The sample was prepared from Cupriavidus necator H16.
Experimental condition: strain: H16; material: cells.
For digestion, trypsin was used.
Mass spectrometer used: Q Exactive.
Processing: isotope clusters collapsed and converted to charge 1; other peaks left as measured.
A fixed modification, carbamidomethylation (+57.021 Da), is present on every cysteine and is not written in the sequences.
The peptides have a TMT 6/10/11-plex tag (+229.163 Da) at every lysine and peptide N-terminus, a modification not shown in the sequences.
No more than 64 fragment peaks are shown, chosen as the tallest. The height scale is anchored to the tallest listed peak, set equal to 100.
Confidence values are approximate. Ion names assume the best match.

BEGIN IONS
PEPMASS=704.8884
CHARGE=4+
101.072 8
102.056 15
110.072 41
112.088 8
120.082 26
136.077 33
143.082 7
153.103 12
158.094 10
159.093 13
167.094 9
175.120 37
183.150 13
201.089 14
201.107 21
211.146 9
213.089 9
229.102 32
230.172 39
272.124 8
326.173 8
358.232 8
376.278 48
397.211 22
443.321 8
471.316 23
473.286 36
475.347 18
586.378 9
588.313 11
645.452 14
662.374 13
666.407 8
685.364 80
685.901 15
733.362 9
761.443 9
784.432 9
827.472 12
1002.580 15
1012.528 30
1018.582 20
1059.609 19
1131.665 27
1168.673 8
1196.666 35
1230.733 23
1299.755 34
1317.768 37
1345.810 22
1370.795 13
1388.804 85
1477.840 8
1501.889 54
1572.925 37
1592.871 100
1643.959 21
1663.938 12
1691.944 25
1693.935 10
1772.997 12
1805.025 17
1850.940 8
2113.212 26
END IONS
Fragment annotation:
175.120  y1+
473.286  y5+
588.313  y6+
685.364  y7+
784.432  y8+
1012.528  y10+
358.232  b2+
471.316  b3+
1002.580  b8+
1059.609  b9+
1196.666  b10+
1477.840  b13+
1592.871  b14+
1691.944  b15+
1805.025  b16+
158.094  y1-NH3+
1388.804  b12-H2O+
443.321  a3+
1168.673  a10+
1663.938  a15+
183.150  internal IP-CO
201.107  internal PM-CO
211.146  internal IP
213.089  internal PD
229.102  internal PM
397.211  internal PLAD
110.072  Imm-H
112.088  Imm-R-NH3
136.077  Imm-Y
230.172  cleaved tag
Putative peptide: AGIPATYVGHPLADVIPMVPDVAGAR (confidence 0.99)
PTMs: only the fixed ones | Calculated monoisotopic mass: 2815.5258 Da | Matched intensity: 56% | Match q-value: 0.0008 | Precursor neutral mass: 2815.524 Da | Residues whose order the peaks leave open: A1-G2, P4-V8, P11-A13, P17-M18, V22-A25